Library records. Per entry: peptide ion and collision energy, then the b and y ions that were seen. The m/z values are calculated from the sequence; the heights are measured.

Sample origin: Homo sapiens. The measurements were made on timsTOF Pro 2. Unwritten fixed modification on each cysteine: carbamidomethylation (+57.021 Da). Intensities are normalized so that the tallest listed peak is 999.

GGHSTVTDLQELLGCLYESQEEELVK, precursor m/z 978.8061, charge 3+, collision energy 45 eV
339.141 324 b4
359.265 168 y3
440.189 308 b5
498.741 272 b10²⁺
539.257 212 b6
545.767 436 y9²⁺
563.262 999 b11²⁺
617.350 380 y5
619.804 440 b12²⁺
627.298 320 y10²⁺
640.305 200 b7
676.346 567 b13²⁺
683.840 264 y11²⁺
704.857 404 b14²⁺
746.393 360 y6
755.332 276 b8
763.856 192 y12²⁺
784.872 360 b15²⁺
841.414 396 b16²⁺
848.909 683 y14²⁺
868.416 671 b9
874.452 320 y7
905.451 360 y15²⁺
961.484 256 y8
969.972 292 y16²⁺
996.474 312 b10
1090.526 348 y9
1090.543 224 y18²⁺
1095.013 240 b20²⁺
1125.517 296 b11
1238.601 92 b12
1248.115 412 y21²⁺
1253.590 240 y10
1342.155 36 y23²⁺
1345.119 152 b24²⁺
1351.685 180 b13
1408.707 192 b14
1526.704 240 y12
1583.726 192 y13
1696.810 336 y14

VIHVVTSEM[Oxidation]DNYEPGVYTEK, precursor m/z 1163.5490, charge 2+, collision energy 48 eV
350.219 633 b3
377.203 928 y3
449.287 999 b4
540.266 428 y4
548.355 883 b5
649.403 348 b6
793.409 651 y7
865.478 553 b8
922.452 214 y8
1012.513 419 b9
1085.515 500 y9
1314.585 598 y11
1461.620 277 y12
1533.689 500 b13

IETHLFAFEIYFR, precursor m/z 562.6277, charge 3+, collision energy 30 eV
322.187 190 y2
371.200 36 b6²⁺
481.241 251 b4
485.251 837 y3
594.325 376 b5
598.335 368 y4
727.377 999 y5
741.393 222 b6
786.896 49 y12²⁺
812.430 142 b7
874.446 340 y6
945.483 198 y7
959.499 222 b8
1088.541 315 b9
1092.551 150 y8

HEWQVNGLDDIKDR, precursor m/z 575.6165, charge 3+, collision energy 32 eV
323.680 676 y5²⁺
418.241 792 y3
426.193 97 b7²⁺
453.188 999 b3
466.246 449 y8²⁺
523.267 589 y9²⁺
531.325 415 y4
572.801 483 y10²⁺
581.247 743 b4
646.352 792 y5
680.315 275 b5
718.352 574 b12²⁺
729.870 671 y12²⁺
761.379 869 y6
775.865 111 b13²⁺
794.358 425 b6
851.379 420 b7
874.463 348 y7
931.484 217 y8
964.464 420 b8
1045.527 400 y9
1144.596 454 y10
1194.517 299 b10
1307.601 376 b11

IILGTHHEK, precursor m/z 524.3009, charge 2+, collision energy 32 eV
413.214 496 y3
635.388 620 b6
708.342 255 y6
821.426 999 y7
934.510 62 y8

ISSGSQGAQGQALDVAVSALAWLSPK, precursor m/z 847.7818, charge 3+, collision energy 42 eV
331.198 952 y3
630.361 834 y5
814.482 776 y7
885.519 964 y8
972.551 999 y9
1071.620 564 y10
1300.613 893 b14
1399.681 822 b15